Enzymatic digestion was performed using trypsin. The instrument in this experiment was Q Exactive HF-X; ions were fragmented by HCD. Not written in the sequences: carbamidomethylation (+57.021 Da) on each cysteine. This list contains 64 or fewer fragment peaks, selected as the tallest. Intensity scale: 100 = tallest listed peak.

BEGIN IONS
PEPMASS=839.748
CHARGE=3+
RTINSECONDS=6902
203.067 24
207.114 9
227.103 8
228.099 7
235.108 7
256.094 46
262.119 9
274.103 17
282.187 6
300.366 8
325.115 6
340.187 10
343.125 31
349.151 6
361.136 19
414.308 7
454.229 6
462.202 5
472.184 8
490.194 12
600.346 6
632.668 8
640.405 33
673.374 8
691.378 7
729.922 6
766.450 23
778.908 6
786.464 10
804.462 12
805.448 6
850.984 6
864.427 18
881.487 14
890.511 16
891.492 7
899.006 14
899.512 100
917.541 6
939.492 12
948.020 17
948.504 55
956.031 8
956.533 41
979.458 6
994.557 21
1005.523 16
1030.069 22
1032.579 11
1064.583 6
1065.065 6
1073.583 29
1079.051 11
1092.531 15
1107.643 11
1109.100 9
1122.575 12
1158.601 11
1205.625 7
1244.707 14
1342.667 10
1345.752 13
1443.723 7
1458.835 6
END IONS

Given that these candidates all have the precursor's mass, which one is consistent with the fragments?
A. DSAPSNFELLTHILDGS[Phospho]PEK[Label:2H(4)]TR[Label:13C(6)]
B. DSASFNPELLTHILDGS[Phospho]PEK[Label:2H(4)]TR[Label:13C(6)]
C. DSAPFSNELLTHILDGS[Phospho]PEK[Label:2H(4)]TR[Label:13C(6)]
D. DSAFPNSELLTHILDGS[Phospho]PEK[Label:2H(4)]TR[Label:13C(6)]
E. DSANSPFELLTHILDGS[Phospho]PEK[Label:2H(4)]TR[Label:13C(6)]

B - DSASFNPELLTHILDGS[Phospho]PEK[Label:2H(4)]TR[Label:13C(6)]. Ion matches (b and y): 13 for A, 17 for B, 13 for C, 13 for D and 13 for E.

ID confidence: 99%
Peak identities:
- 203.067: b2
- 207.114: internal SF-CO
- 227.103: internal PE
- 235.108: internal SF
- 256.094: b3-H2O
- 262.119: internal FN
- 274.103: b3
- 282.187: y2
- 340.187: internal PEL
- 343.125: b4-H2O
- 349.151: internal SFN
- 361.136: b4
- 414.308: y3
- 454.229: internal NPEL
- 490.194: b5-H2O
- 640.405: y5
- 673.374: y12-H3PO4++
- 691.378: internal PELLTH
- 729.922: y13-H3PO4++
- 766.450: y7-H3PO4
- 778.908: y13++
- 786.464: y14-H3PO4++
- 850.984: y15-H3PO4++
- 864.427: y7
- 881.487: y8-H3PO4
- 899.512: y16-H3PO4++
- 939.492: y16-H2O++
- 948.504: y16++
- 956.533: y17-H3PO4++
- 979.458: y8
- 994.557: y9-H3PO4
- 1005.523: y17++
- 1030.069: y18-H3PO4++
- 1073.583: y19-H3PO4++
- 1079.051: y18++
- 1092.531: y9
- 1107.643: y10-H3PO4
- 1109.100: y20-H3PO4++
- 1122.575: y19++
- 1205.625: y10
- 1244.707: y11-H3PO4
- 1342.667: y11
- 1345.752: y12-H3PO4
- 1443.723: y12
- 1458.835: y13-H3PO4